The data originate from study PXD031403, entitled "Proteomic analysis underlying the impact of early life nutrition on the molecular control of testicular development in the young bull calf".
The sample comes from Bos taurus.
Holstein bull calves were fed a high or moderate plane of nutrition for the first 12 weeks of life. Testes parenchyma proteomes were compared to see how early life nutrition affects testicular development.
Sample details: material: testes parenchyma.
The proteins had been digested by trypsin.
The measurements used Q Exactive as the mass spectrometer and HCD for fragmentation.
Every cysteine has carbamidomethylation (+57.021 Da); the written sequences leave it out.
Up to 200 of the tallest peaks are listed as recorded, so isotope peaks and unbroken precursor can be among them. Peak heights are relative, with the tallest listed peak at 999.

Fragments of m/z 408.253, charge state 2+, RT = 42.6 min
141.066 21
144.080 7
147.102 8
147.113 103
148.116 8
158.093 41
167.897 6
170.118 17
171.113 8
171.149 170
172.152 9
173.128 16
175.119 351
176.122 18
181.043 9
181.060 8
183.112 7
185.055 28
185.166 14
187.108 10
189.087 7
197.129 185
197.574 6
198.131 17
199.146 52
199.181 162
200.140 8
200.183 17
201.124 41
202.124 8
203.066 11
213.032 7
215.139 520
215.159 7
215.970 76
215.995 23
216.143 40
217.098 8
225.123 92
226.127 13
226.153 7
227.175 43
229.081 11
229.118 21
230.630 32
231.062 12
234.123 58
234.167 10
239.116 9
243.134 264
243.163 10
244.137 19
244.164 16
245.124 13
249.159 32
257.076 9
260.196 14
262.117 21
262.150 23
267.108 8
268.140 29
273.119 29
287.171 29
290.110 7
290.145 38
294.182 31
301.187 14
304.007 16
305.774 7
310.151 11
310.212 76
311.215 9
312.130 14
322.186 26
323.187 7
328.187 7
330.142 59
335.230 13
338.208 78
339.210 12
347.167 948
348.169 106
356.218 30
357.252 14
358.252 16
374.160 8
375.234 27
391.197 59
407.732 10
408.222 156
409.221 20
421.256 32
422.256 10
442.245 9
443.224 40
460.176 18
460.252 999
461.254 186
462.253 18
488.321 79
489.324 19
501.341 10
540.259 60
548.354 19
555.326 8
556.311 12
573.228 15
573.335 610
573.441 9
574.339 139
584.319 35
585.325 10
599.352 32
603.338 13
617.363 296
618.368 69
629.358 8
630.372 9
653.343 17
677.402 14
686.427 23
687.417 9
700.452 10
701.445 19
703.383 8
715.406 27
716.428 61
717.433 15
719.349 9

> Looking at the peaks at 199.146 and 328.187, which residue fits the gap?
The residue mass of glutamate (E) is 129.043, which matches the gap of 129.041.

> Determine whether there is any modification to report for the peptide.
The answer is no.

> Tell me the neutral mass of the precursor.
That works out to 814.491 Da: (m/z − 1.00728) × 2.

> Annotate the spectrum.
175.119 [y1], 262.150 [y2], 375.234 [y3], 488.321 [y4], 617.363 [y5], 716.428 [y6], 199.146 [b2], 328.187 [b3], 158.093 [y1-NH3], 245.124 [y2-NH3], 599.352 [y5-H2O], 171.149 [a2], 172.152 [a2 M+1], 176.122 [y1 M+1], 489.324 [y4 M+1], 618.368 [y5 M+1], 717.433 [y6 M+1]

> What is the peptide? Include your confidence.
VVELISR
Conf.: 99%
Other possibilities: none found

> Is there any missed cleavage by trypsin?
None.

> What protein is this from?
Target of myb1 like 2 membrane trafficking protein (TOM1L2, A0A3Q1N3D0), residues 264 to 270.